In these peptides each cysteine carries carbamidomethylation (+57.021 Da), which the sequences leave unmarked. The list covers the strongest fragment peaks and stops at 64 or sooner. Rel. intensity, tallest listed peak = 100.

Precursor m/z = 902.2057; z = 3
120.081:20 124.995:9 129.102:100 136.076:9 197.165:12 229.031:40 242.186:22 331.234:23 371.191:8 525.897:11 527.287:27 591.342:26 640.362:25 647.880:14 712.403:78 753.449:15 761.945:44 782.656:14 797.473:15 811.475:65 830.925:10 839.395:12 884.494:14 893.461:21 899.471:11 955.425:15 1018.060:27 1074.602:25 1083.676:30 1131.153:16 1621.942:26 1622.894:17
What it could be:
1) KLTIQNRQAQIEVVPSASALIIKAL, 90%
Modified residues: none
Elemental formula: C121H214N34O35
Calculated monoisotopic mass: 2703.6011 Da
Error: -2.1 ppm
Intensity explained: 50%
Backbone bonds with an ion: 10 of 24
Stretches of unproven order: K1-L2, T3-Q10, P15-A19, K23-L25
Explained peaks: y3 = 331.234; y11 = 1083.676; b2 = 242.186; b10++ = 591.342; b11++ = 647.880; b12++ = 712.403; b13++ = 761.945; b14 = 1621.942; b14++ = 811.475; b19++ = 1018.060; b20++ = 1074.602; b21++ = 1131.153; int. QIE = 371.191

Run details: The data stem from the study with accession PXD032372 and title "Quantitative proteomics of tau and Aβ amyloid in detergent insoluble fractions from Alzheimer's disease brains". Derived from Homo sapiens. Sample details: material: frontal cortex; clinical group: Alzheimer's disease. For digestion, Lys-N was used. Run on Orbitrap Eclipse, fragmented with HCD.